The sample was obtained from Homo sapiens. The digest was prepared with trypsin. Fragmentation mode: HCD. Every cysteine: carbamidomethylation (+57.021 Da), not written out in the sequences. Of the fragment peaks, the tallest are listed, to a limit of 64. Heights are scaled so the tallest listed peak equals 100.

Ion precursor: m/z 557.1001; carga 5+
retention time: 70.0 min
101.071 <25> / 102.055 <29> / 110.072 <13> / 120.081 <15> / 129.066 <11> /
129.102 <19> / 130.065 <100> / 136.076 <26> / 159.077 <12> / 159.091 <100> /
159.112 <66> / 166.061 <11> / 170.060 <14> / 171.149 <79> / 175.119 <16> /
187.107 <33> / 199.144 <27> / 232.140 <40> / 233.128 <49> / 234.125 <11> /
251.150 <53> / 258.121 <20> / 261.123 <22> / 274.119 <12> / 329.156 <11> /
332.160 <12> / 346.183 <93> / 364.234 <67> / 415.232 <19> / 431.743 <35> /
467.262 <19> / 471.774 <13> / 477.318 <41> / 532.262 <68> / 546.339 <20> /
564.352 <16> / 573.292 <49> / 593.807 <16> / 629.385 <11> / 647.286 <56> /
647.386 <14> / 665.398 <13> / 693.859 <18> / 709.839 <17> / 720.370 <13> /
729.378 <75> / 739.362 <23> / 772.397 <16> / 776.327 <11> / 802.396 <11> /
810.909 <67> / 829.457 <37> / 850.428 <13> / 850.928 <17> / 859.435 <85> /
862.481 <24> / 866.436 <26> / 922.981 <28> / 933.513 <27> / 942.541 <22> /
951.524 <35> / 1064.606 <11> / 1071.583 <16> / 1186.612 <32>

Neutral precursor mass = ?
2780.464 Da, i.e. (m/z − 1.00728) × 5.

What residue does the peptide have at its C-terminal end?
Arginine, R.

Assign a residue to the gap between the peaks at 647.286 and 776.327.
The gap equals 129.041 and corresponds to glutamate (E), which has a residue mass of 129.043.

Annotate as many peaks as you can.
175.119 (y1); 232.140 (y2); 346.183 (y3); 532.262 (y4); 647.286 (y5); 776.327 (y6); 693.859 (y11^2); 729.378 (y12^2); 810.909 (y13^2); 859.435 (y14^2); 573.292 (y14^3); 251.150 (b2); 364.234 (b3); 477.318 (b4); 564.352 (b5); 665.398 (b6); 951.524 (b9); 1064.606 (b10); 329.156 (y3-17); 258.121 (y4-17^2); 720.370 (y12-18^2); 802.396 (y13-17^2); 850.428 (y14-18^2); 850.928 (y14-17^2); 546.339 (b5-18); 647.386 (b6-18); 862.481 (b8-18); 431.743 (b8-18^2); 933.513 (b9-18); 467.262 (b9-18^2); 159.077 (SA internal); 233.128 (PY-28 internal); 261.123 (PY internal); 332.160 (PYA internal); 101.071 (Imm-Q); 102.055 (Imm-E); 110.072 (Imm-H); 136.076 (Imm-Y); 159.091 (Imm-W)

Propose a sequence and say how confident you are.
* IHLISTQSAIPYALRVELEDWNGR - very high

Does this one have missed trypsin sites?
1 altogether: after R15.